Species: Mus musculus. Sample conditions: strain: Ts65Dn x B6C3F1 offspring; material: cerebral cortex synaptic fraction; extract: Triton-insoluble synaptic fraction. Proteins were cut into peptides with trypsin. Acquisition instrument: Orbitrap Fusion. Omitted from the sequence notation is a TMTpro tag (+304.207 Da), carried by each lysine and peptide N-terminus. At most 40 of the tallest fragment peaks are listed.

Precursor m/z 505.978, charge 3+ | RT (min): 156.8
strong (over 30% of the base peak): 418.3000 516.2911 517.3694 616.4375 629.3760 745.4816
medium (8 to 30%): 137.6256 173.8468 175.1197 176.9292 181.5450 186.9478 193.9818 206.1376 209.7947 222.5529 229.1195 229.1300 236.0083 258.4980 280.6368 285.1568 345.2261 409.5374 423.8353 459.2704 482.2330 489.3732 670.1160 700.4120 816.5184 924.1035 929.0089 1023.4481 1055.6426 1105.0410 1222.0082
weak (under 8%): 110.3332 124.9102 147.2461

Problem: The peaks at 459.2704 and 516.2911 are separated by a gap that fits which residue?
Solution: Peak-to-peak difference 57.0207; matches glycine (G), residue mass 57.0215.

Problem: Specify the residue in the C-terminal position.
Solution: Arginine (R)

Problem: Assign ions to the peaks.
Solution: 175.1197 y1 +R; 345.2261 y3 +VA; 459.2704 y4 +N; 516.2911 y5 +G; 629.3760 y6 +L; 700.4120 y7 +A; 418.3000 b1 +L; 517.3694 b2 +V; 616.4375 b3 +V; 745.4816 b4 +E; 816.5184 b5 +A; 229.1300 y2-NH3; 489.3732 a2; 229.1195 int. VE; 285.1568 int. LGN

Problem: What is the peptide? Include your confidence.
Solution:
1) LVVEAALGNVAR, very strong

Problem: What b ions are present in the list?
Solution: b1, b2, b3, b4 and b5.

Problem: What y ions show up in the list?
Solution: y1, y3, y4, y5, y6 and y7.